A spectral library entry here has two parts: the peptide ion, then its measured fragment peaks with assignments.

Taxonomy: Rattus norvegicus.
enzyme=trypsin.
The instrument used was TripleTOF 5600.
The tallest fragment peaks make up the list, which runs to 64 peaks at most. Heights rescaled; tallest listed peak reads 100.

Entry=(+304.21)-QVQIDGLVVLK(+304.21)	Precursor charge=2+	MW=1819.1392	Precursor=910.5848
ProductMz  rel. int.  Ion
143.100  30
143.113  14
145.109  41
147.111  22
201.114  14
201.181  59
201.190  43
203.184  51
219.180  15
219.196  35
221.195  19
229.116  18
286.131  19
286.143  22
305.204  27
305.232  14
310.147  11
313.133  11
314.144  17
314.168  16
328.172  11
353.231  11
362.235  16
385.203  14  internal DGLV
405.274  38  a1
420.237  11
433.262  100  b1
433.283  68
433.302  19  y1-18
451.315  67  y1
484.292  11
494.277  11
496.232  11
504.341  35  a2
532.325  43  b2
532.353  30
549.357  11
551.312  14
564.393  32  y2
564.431  11
626.346  15
643.351  11
660.368  14
660.397  49  b3
663.458  21  y3
692.347  12
705.365  11
734.422  11
762.525  14  y4
773.486  27  b4
888.473  22
888.532  17
932.627  27  y6
945.489  19
945.532  32  b6
1030.656  15  y7-17
1047.664  14  y7
1058.577  22
1058.644  41
1157.665  17  b8
1157.715  19
1256.718  18
1256.773  16  b9
1387.894  15  y10
Probability: 0.99

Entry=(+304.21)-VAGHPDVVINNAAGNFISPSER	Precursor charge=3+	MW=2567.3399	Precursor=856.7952
ProductMz  rel. int.  Ion
110.073  37  immonium H
141.105  11
143.103  17
145.105  17
147.111  11
158.092  14  y1-17
175.115  11
201.180  53
201.198  21
213.086  28
213.096  14
215.122  11
219.201  26
221.196  17
266.140  17
284.159  14
304.237  10
305.220  24
312.160  13
321.204  17
325.166  10
335.205  11  b4(2+)
342.126  10
376.280  17  a1
391.172  9
404.279  41  b1
404.301  11
434.239  9
451.302  15
458.245  13
460.214  12
461.299  15
475.308  21
488.234  14
488.265  11
490.791  15
532.326  25
532.343  32  b3
558.245  13  y5-17
575.271  32  y5
576.339  29
577.260  14
625.419  9
641.378  15
641.420  33
669.367  13
669.392  30  b4
669.426  19
688.362  20  y6
881.477  100  b6
881.484  16
931.469  11  y8-18
949.488  13  y8
952.559  17
980.536  27  b7
989.454  10  y9-17
1006.468  23
1006.518  11
1077.516  15  y10
1077.558  24
1079.594  31  b8
1237.582  10
1376.659  22  y13
1489.750  9  y14
Probability: 0.99

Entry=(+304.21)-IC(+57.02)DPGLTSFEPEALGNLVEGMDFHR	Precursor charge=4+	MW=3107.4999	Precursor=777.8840
ProductMz  rel. int.  Ion
102.054  7  immonium E
110.071  15  immonium H
143.099  6
145.105  7
155.080  11  internal PG
172.070  6  internal GN
175.118  18  y1
199.107  28  internal EP-28
201.086  7  internal EA
201.182  10
207.112  24  internal SF-28
209.092  10  internal EP-18
219.191  6
227.103  57  internal EP
235.108  9  internal SF
240.132  6
249.120  6  internal FE-28
252.141  11
257.139  5  internal FH-28
268.163  7  internal PGL
276.060  6
277.117  10  internal FE
285.135  18  internal FH
285.155  13  internal LGN
295.149  12  y2-17
298.138  54  internal PEA
305.208  18
312.176  12  y2
318.144  7
338.132  26
351.199  12
383.229  8
390.299  13  a1
409.170  9
411.219  7  internal PEAL
418.292  61  b1
442.216  6  y3-17
459.244  52  y3
487.311  10
537.265  7
550.323  6  a2
565.260  10
574.268  13  y4
578.321  17  b2
582.287  8  internal PEALGN
692.351  7
693.347  100  b3
695.367  7
762.329  36  y6
762.358  6
846.421  10
847.419  79  b5
873.340  6
873.368  7  y7-18
891.372  39  y7
932.509  8  a6
960.506  12  b6
990.440  30  y8
1103.530  8  y9
1130.553  5  b8-18
1274.572  14
1274.601  14  y11
1387.673  6  y12
1458.689  6  y13
Probability: 0.99